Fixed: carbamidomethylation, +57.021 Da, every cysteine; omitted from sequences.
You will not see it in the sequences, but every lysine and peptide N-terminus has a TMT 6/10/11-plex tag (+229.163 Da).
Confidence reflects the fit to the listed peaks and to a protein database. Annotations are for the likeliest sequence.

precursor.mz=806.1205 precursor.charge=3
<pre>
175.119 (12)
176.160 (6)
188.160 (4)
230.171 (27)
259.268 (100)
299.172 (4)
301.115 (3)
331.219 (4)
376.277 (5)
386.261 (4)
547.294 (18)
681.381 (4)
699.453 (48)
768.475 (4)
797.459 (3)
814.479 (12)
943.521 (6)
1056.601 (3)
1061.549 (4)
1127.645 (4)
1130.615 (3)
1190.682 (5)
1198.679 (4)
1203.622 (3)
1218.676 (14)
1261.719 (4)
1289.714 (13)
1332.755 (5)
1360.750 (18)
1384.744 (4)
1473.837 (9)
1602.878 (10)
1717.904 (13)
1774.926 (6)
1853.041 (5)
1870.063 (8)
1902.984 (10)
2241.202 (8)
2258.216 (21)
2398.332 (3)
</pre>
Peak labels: 175.119 y1 +R, 699.453 y6, 814.479 y7 +N[Deamidated], 943.521 y8 +E, 1056.601 y9 +I, 1127.645 y10 +A, 1198.679 y11 +A, 1384.744 y13 +GE, 1870.063 y15 +QK, 331.219 b1 +T, 547.294 b3 +TD, 1218.676 b7, 1289.714 b8 +A, 1360.750 b9 +A, 1473.837 b10 +I, 1602.878 b11 +E, 1717.904 b12 +N[Deamidated], 1774.926 b13 +G, 1902.984 b14 +Q, 797.459 y7-NH3, 1853.041 y15-NH3, 1190.682 a7, 1261.719 a8, 1332.755 a9, 299.172 int(GQL), 301.115 int(N[Deamidated]GQ), 230.171 intact tag
Interpretation: TTDQKGEAAIEN[Deamidated]GQLILR (99%)
Modifications: deamidation on N12
Formula: C98[13C]8H180N26[15N]2O35
Mass error: +0.9 ppm
Explained intensity: 62%
Bonds covered: 12 of 17
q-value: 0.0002
Stretches of unproven order: T2-D3, Q4-K5, G6-E7

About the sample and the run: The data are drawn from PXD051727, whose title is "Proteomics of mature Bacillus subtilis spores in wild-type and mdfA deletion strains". The specimen is from Bacillus subtilis PY79. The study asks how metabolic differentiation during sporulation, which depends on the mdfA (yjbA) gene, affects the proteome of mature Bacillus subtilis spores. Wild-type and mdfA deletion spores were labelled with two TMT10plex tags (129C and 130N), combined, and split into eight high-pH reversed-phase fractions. Experimental condition: strain: PY79; material: mature spores; extract: high pH reversed-phase peptide fraction; fraction: 3. Digestion protease: trypsin. Measured on Orbitrap Fusion.